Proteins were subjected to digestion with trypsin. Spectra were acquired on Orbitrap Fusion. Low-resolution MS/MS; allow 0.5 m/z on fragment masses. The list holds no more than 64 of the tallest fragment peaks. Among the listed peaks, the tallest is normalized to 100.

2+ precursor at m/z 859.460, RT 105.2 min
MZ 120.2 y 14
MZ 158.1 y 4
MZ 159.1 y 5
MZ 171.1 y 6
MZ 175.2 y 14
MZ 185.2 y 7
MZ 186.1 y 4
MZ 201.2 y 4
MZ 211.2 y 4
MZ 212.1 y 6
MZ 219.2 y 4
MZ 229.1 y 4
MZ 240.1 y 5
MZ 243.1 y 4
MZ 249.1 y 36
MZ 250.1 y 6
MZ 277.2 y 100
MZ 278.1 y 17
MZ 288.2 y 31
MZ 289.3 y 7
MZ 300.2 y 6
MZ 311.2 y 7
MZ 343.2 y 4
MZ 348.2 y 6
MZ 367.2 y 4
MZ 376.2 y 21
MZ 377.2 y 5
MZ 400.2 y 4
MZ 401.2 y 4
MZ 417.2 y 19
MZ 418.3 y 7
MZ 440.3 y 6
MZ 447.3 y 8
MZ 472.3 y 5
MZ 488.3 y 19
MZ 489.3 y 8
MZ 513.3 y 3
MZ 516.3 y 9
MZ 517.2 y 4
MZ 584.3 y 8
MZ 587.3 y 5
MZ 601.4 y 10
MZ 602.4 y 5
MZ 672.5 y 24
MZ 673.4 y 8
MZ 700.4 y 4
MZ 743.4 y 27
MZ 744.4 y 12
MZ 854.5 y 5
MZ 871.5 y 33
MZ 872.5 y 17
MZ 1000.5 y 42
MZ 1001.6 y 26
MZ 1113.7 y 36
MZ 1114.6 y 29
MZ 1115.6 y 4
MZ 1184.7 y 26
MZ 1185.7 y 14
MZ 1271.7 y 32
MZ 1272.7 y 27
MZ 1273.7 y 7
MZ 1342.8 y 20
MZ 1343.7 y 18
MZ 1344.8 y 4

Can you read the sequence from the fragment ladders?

The precursor at m/z 859.460, charge 2+, has a neutral mass of 1716.905 Da.

y ladder from the C-terminus, baseline water + proton = 19.018:
y1 175.2: +156.2 = R
y2 288.2: +113.0 = L/I
y3 417.2: +129.0 = E
y4 488.3: +71.1 = A
y5 601.4: +113.1 = L/I
y6 672.5: +71.1 = A
y7 743.4: +70.9 = A
y8 871.5: +128.1 = K/Q
y9 1000.5: +129.0 = E
y10 1113.7: +113.2 = L/I
y11 1184.7: +71.0 = A
y12 1271.7: +87.0 = S
y13 1342.8: +71.1 = A
What remains between the final y ion and the whole peptide (MH+)? 375.1 = a stretch that the mass alone does not identify

b series | from N-terminus | start H+ (1.007):
b2 277.2: +276.2 = a gap, perhaps E + F, or E + M(+15.99), or L/I + Y
b3 376.2: +99.0 = V
b4 447.3: +71.1 = A

Sequence with mass gaps: [276.2]VASALE(K/Q)AALAELR. I and L are not distinguished.

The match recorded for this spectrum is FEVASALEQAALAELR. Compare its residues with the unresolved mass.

FE accounts for the 276.2 gap (calc. 276.111).
Its calculated mass is 1716.905 Da, and the precursor gives 1716.905.

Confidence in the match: firm, 99%
Peaks accounted for: 158.1 -> y1-NH3, 175.2 -> y1, 249.1 -> a2, 277.2 -> b2, 288.2 -> y2, 348.2 -> a3, 376.2 -> b3, 377.2 -> b3 13C, 400.2 -> y3-NH3, 417.2 -> y3, 418.3 -> y3 13C, 447.3 -> b4, 488.3 -> y4, 489.3 -> y4 13C, 516.3 -> b5-H2O, 584.3 -> y5-NH3, 587.3 -> b6-H2O, 601.4 -> y5, 672.5 -> y6, 673.4 -> y6 13C, 700.4 -> b7-H2O, 743.4 -> y7, 744.4 -> y7 13C, 854.5 -> y8-NH3, 871.5 -> y8, 872.5 -> y8 13C, 1000.5 -> y9, 1001.6 -> y9 13C, 1113.7 -> y10, 1114.6 -> y10 13C, 1184.7 -> y11, 1185.7 -> y11 13C, 1271.7 -> y12, 1272.7 -> y12 13C, 1342.8 -> y13, 1343.7 -> y13 13C